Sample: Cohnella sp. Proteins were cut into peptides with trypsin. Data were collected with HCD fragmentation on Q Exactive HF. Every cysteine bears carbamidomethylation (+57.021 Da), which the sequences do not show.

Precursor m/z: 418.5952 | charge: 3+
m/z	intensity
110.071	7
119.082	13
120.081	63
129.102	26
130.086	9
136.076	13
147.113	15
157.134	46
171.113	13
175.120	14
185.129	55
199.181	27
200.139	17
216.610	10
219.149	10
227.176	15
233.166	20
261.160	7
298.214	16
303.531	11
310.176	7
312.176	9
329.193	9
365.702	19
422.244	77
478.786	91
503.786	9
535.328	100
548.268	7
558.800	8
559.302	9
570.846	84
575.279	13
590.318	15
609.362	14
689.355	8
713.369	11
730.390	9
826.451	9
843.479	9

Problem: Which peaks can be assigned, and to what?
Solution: 175.120 -> y1 | 329.193 -> y3 | 730.390 -> y7 | 365.702 -> y7 2+ | 843.479 -> y8 | 422.244 -> y8 2+ | 478.786 -> y9 2+ | 535.328 -> y10 2+ | 570.846 -> y11 2+ | 185.129 -> b2 | 298.214 -> b3 | 713.369 -> y7-NH3 | 826.451 -> y8-NH3 | 157.134 -> a2 | 171.113 -> IG internal | 199.181 -> II-CO internal | 227.176 -> II internal

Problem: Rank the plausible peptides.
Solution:
1) IAIIIGSTRPGR (0.99)